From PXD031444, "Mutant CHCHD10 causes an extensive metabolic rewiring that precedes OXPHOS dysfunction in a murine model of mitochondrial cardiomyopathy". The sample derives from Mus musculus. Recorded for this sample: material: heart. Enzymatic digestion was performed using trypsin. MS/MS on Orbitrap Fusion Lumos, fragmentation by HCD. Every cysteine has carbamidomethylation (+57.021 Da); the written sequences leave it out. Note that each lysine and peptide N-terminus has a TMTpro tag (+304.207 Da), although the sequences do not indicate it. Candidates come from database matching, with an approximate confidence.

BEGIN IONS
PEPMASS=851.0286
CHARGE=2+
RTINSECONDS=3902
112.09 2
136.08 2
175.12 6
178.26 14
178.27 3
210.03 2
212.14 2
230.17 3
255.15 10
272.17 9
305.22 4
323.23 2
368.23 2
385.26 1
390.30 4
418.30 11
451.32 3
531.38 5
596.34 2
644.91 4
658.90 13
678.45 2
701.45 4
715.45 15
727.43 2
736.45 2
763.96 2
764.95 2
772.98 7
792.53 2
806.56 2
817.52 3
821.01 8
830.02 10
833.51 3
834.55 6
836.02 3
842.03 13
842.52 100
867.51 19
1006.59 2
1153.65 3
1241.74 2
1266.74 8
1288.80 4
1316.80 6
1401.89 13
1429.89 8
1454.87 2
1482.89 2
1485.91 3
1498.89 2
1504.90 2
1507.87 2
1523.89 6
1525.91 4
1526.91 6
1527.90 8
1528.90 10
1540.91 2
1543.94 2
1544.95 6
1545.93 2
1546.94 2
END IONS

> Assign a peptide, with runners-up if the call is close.
ILFRPVASQLPR
Confidence: very strong

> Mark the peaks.
imm(R-NH3) (112.09), y1 (175.12), y2-NH3 (255.15), y2 (272.17), intact tag (305.22), y3-NH3 (368.23), y3 (385.26), a1 (390.30), b1 (418.30), b2 (531.38), internal-PVASQL (596.34), b9 2+ (658.90), b3 (678.45), b10 2+ (715.45), a4 (806.56), b4-NH3 (817.52), b4 (834.55), precursor-H2O 2+ (842.03), precursor-NH3 2+ (842.52), y8 (867.51), y9-NH3 (1006.59), y10-NH3 (1153.65), y11-NH3 (1266.74), a9 (1288.80), b9 (1316.80), a10 (1401.89), b10 (1429.89)

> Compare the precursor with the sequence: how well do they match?
That is an error of +0.3 ppm, since the calculated m/z is 851.0284.

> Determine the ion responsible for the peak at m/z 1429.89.
The ion at m/z 1429.89 is b10, corresponding to the first 10 residues (ILFRPVASQL), charge 1+.

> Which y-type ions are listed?
y1, y2, y3 and y8.

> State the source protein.
Prohibitin 1 (Phb1, P67778), residues 94 to 105.